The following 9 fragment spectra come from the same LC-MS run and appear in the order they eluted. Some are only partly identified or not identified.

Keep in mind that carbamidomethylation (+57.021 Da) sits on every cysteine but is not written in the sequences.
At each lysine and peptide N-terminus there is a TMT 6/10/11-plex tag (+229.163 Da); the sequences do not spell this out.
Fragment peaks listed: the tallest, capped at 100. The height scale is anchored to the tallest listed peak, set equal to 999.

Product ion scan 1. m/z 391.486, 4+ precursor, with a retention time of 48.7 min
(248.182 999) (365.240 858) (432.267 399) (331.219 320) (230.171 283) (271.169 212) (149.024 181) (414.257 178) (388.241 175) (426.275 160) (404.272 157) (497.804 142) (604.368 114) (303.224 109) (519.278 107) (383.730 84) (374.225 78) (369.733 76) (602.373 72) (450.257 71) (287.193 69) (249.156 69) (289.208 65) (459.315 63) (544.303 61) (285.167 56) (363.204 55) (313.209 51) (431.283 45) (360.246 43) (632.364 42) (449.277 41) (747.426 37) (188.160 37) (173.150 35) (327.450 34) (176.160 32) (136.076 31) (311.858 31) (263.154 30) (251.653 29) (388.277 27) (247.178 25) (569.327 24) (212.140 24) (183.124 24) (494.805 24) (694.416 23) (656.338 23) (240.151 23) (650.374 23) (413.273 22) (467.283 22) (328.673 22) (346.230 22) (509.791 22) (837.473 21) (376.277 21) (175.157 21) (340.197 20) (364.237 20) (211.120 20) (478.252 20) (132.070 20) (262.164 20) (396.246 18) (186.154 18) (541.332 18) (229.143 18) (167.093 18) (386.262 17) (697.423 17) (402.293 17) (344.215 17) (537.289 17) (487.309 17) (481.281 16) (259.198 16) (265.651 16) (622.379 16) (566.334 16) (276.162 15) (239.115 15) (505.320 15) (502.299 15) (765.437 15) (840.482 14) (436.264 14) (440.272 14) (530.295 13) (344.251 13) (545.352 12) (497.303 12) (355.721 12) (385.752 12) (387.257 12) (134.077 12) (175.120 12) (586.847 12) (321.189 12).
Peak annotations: none
What it could be: no reliable match

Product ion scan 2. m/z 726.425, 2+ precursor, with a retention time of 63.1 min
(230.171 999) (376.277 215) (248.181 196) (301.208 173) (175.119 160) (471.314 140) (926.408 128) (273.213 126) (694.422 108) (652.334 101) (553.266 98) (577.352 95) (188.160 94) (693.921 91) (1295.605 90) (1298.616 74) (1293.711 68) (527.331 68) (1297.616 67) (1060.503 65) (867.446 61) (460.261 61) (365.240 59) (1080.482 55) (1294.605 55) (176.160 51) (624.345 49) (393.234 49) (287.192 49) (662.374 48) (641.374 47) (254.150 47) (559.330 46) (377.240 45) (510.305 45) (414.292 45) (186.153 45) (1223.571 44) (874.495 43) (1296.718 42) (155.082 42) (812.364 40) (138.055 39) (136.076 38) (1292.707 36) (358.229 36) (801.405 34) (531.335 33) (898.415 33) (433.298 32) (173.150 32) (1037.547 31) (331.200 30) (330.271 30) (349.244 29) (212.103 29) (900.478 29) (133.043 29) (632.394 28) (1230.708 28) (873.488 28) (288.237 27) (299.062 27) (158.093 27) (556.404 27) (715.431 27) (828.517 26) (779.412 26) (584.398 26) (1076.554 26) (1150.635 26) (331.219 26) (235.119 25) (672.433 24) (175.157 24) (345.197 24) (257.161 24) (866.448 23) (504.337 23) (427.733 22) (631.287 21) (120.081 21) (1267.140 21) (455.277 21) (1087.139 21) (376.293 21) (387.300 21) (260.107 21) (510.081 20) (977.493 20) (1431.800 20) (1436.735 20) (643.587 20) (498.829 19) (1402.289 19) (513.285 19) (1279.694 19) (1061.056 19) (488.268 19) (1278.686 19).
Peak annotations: none
What it could be: unassigned
Part of the spectrum fits: YCVCNPGVVR (2+, m/z 726.87): 175.119 [y1]; 527.331 [y5]; 553.266 [b2]; 641.374 [y6]; 652.334 [b3]; 801.405 [y7]; 812.364 [b4]; 900.478 [y8]; 926.408 [b5]; 1060.503 [y9]; 1080.482 [b7]

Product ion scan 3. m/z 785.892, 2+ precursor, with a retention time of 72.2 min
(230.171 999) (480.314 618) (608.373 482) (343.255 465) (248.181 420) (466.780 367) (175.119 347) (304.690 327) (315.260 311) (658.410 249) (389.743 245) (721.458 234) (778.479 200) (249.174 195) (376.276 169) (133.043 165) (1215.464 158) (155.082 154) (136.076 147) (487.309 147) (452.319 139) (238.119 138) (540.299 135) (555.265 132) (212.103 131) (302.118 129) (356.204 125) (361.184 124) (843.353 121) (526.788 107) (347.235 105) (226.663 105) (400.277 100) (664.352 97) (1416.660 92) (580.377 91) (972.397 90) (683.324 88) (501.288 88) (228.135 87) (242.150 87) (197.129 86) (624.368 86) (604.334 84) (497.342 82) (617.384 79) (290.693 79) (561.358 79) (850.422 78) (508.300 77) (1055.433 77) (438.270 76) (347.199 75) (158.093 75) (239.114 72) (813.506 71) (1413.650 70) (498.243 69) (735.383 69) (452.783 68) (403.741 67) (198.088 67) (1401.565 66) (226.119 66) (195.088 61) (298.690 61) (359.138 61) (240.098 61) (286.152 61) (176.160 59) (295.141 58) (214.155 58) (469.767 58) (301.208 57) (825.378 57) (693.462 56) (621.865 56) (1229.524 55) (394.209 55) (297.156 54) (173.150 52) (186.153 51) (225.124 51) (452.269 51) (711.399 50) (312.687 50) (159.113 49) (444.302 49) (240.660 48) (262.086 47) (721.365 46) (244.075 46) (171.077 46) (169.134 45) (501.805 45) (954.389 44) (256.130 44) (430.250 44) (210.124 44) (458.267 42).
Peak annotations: none
What it could be: no confident match
Part of the spectrum fits: IHQIGPGM[Oxidation]VQQIQSVCM[Oxidation]ECQGHGER (4+, m/z 785.88): 175.119 [y1]; 361.184 [y3]; 480.314 [b2]; 498.243 [y4]; 555.265 [y5]; 608.373 [b3]; 683.324 [y6]; 721.458 [b4]; 778.479 [b5]; 843.353 [y7]; 972.397 [y8]

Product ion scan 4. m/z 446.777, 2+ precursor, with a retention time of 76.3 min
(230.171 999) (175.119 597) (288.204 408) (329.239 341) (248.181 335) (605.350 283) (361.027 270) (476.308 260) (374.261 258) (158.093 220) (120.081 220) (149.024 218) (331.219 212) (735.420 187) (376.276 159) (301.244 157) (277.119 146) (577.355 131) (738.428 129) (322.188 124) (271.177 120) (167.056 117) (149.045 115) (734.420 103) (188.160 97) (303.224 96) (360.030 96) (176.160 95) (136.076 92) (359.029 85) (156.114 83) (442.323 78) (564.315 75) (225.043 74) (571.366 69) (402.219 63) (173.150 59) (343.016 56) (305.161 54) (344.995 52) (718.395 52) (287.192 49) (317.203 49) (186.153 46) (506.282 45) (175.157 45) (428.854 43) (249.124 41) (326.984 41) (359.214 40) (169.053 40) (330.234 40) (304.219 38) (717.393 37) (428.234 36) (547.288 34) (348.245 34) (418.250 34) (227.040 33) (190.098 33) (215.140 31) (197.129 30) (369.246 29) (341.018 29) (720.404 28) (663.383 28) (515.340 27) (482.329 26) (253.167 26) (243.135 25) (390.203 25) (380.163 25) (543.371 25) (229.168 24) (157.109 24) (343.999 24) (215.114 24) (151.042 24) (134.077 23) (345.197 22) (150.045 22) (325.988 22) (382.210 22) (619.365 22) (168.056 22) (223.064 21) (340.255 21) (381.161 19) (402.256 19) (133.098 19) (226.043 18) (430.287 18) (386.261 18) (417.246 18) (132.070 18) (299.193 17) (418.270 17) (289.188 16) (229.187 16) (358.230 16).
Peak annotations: none
What it could be: unknown

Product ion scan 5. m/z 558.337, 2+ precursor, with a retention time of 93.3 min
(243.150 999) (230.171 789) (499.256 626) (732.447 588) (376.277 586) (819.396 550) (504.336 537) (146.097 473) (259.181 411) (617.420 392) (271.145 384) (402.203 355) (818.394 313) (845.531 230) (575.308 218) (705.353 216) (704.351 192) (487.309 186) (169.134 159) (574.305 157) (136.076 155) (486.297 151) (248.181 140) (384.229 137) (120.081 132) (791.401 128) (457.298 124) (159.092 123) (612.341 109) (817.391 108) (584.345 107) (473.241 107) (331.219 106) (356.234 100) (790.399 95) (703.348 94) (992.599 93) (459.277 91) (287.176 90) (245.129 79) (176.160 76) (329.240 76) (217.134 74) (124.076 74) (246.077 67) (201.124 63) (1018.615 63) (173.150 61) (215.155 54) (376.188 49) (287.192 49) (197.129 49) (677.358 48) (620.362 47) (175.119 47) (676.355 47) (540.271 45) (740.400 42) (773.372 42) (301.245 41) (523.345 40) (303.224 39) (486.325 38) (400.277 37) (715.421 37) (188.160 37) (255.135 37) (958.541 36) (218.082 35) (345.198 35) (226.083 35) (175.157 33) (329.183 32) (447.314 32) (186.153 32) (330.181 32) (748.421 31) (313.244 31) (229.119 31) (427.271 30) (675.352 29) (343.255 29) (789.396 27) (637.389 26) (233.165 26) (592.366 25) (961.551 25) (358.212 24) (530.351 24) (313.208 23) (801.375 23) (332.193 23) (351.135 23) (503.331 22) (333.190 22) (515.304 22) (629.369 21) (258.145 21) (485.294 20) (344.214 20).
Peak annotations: none
What it could be: unassigned

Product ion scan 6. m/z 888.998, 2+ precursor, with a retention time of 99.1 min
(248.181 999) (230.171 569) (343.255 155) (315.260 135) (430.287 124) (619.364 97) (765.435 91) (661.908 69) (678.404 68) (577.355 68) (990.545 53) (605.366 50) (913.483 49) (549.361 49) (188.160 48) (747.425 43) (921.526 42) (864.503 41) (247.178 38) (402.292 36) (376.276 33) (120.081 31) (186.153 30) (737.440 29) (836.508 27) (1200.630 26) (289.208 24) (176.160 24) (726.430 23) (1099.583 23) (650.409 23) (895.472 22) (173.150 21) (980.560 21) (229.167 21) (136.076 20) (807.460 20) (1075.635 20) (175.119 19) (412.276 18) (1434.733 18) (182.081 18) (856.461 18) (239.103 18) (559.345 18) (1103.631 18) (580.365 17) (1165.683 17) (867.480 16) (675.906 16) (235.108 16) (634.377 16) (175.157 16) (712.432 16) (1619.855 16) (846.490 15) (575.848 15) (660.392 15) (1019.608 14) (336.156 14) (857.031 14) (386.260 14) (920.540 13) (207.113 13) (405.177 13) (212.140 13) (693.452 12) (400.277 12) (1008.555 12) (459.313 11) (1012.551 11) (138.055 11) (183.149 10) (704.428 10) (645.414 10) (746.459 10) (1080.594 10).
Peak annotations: none
What it could be: no confident match

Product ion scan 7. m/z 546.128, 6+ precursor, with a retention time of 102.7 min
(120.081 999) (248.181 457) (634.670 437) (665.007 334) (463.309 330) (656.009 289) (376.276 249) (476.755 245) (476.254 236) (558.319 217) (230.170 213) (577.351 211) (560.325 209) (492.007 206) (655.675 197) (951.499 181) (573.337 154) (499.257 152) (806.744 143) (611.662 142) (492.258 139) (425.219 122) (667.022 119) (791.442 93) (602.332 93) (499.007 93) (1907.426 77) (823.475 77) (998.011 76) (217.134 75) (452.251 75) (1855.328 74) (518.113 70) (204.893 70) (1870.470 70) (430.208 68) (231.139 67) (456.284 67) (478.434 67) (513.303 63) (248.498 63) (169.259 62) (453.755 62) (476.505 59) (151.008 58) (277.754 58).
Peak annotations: none
What it could be: none found

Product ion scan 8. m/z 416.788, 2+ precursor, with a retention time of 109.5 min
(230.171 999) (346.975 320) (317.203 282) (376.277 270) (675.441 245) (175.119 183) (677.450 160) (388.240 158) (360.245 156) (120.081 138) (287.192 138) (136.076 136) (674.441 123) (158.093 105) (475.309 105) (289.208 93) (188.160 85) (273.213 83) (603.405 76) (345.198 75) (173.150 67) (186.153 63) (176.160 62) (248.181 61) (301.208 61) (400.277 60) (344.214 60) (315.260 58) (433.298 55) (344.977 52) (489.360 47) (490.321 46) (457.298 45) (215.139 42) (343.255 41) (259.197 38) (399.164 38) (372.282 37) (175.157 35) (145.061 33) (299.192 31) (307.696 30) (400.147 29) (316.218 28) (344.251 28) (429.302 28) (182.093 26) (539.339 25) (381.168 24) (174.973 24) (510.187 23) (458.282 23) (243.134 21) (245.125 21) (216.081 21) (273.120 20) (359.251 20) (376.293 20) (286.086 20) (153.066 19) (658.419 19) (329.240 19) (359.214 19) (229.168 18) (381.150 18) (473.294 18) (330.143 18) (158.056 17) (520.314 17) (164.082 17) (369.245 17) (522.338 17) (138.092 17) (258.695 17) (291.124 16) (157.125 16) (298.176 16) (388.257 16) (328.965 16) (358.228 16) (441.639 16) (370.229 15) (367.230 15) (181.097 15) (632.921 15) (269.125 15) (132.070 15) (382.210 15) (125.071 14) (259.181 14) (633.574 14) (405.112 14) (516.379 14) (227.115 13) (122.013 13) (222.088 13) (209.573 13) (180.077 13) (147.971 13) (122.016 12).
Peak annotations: none
What it could be: no peptide assigned

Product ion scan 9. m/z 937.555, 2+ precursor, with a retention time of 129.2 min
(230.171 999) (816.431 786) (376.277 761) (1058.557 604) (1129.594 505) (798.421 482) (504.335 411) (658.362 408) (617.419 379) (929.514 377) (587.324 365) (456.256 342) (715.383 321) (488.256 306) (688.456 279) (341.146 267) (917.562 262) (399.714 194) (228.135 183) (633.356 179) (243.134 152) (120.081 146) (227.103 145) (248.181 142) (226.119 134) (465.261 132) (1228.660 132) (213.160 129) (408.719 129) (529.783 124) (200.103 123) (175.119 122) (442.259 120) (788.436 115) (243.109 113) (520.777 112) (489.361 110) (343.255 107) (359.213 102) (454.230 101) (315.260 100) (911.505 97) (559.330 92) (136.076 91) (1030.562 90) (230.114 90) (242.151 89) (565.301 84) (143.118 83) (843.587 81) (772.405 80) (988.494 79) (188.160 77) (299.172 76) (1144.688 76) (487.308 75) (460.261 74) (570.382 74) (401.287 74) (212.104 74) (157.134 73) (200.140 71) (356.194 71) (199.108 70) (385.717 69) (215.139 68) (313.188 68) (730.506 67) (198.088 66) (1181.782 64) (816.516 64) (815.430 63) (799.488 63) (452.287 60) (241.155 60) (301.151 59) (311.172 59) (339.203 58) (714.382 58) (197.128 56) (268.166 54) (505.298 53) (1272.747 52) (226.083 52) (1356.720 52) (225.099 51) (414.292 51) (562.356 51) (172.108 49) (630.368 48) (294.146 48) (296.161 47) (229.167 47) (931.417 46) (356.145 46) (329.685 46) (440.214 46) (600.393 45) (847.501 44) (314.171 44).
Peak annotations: none
What it could be: unknown

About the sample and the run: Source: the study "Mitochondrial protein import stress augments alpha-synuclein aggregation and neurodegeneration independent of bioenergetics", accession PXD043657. Derived from Mus musculus. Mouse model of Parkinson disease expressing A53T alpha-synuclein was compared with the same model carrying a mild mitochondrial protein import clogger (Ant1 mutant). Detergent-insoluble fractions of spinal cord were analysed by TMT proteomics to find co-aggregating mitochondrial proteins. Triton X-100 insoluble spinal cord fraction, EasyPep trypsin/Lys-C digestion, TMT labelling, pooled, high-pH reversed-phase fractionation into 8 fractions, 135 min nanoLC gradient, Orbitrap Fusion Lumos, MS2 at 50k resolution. Sample conditions: material: spinal cord, Triton X-100 insoluble fraction; extract: 0.5% Triton X-100 insoluble fraction. The protein sample was treated with trypsin for digestion. Tandem mass spectra were obtained on Orbitrap Fusion Lumos.